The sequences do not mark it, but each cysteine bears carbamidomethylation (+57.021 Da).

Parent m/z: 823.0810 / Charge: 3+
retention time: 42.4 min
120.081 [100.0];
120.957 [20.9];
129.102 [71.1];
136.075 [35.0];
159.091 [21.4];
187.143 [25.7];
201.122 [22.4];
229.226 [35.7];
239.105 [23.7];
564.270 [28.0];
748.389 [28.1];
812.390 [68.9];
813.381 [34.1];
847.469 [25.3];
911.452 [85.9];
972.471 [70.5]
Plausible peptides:
1. AQAQM[Oxidation]IELAVAGEEVVTFELM[Oxidation]R (low)
Interpreted peaks:
F immonium	120.08
int VT	201.12
y4	564.27
y6-CH4SO	748.39
y6	812.39
y7	911.45
b9	972.47

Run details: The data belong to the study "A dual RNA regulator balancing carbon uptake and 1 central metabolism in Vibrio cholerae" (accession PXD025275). Sampled organism(s): Vibrio cholerae O1 biovar El Tor str. N16961. The enzyme used for digestion was trypsin. Mass spectrometer Q Exactive Plus, fragmentation HCD.